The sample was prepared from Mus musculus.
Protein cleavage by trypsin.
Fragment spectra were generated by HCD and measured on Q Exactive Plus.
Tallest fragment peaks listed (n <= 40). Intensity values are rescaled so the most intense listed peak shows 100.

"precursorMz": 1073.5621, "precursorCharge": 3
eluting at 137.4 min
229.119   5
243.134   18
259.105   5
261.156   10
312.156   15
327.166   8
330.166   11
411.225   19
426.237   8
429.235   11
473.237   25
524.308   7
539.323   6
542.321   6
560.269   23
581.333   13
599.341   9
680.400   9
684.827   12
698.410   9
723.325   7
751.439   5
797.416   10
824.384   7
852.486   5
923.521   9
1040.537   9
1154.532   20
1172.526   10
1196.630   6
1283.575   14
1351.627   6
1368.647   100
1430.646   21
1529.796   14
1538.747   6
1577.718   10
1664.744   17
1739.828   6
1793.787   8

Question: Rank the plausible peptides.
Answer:
1. EVTVLGVATAPTQVLSNGIPVSNFTYSPDNK	high

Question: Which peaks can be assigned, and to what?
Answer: 1368.647 -> y12, 473.237 -> y4, 560.269 -> y5, 411.225 -> b4-H2O, 312.156 -> b3-H2O, 581.333 -> b6-H2O, 684.827 -> y12²⁺, 429.235 -> b4, 330.166 -> b3, 1172.526 -> y10, 261.156 -> y2, 680.400 -> b7-H2O, 698.410 -> b7, 923.521 -> b10-H2O, 599.341 -> b6, 426.237 -> internal PTQV, 327.166 -> internal PTQ, 524.308 -> b5-H2O, 824.384 -> y7, 539.323 -> internal PTQVL, 542.321 -> b5, 1739.828 -> y16, 1538.747 -> y14, 1351.627 -> y12-NH3, 751.439 -> b8-H2O, 259.105 -> internal SNG, 229.119 -> b2, 852.486 -> b9-H2O

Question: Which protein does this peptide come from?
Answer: Lysosomal alpha-glucosidase (Gaa, P70699), residues 904 to 934.

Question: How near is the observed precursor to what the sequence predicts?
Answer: The error is +4.3 ppm relative to the theoretical m/z of 1073.5575.

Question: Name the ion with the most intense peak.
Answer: m/z 1368.647, ion y12, the last 12 residues (PVSNFTYSPDNK), charge 1+.